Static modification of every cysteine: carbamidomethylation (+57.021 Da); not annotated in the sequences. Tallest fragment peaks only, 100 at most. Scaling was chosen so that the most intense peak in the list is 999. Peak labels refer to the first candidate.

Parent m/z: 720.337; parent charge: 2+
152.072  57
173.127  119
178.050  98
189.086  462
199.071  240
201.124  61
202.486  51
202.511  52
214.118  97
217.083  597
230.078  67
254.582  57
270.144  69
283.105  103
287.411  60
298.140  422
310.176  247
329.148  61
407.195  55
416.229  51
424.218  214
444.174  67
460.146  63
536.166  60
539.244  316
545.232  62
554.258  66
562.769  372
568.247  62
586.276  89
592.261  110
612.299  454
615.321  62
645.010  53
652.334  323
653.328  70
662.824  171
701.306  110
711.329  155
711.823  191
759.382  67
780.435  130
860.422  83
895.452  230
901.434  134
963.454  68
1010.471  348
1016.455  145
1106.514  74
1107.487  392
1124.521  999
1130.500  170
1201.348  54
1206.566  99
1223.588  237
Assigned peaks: 310.18 is y2 +YK | 424.22 is y3 +N | 539.24 is y4 +D | 652.33 is y5 +I | 780.44 is y6 +K | 895.45 is y7 +D | 1010.47 is y8 +D | 1124.52 is y9 +N | 562.77 is y9 2+ | 1223.59 is y10 +V | 612.30 is y10 2+ | 662.82 is y11 2+ +T | 217.08 is b2 +DT | 901.43 is b8 | 1016.46 is b9 +D | 1130.50 is b10 +N | 407.20 is y3-NH3 | 1106.51 is y9-H2O | 1107.49 is y9-NH3 | 554.26 is y9-NH3 2+ | 1206.57 is y10-NH3 | 199.07 is b2-H2O | 298.14 is b3-H2O | 189.09 is a2 | 711.33 is parent-H2O 2+ | 711.82 is parent-NH3 2+ | 173.13 is int TV-CO | 201.12 is int TV | 214.12 is int VN | 230.08 is int ND | 329.15 is int VND | 444.17 is int VNDD
Assignment: DTVNDDKIDNYK
Confidence: 0.99
Also possible: none
Modified residues: none; Formula: C60H94N16O25; Monoisotopic mass: 1438.6576 Da; Share of listed intensity explained: 83%; Backbone bonds with an ion: 10 of 11; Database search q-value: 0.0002; Protein: Uncharacterized protein (RvY_03214-1, A0A1D1UMC1); Species: Ramazzottius varieornatus; Precursor neutral mass: 1438.659 Da; Residues the ladder does not order: Y11-K12

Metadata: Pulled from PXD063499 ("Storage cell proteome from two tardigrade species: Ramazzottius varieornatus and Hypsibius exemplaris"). The study's record names Ramazzottius varieornatus and Hypsibius exemplaris. Recorded for this sample: material: storage cells; treatment: starved 48 h. The proteins had been digested by trypsin. Instrument used: Orbitrap Exploris 480. Fragmentation used: HCD.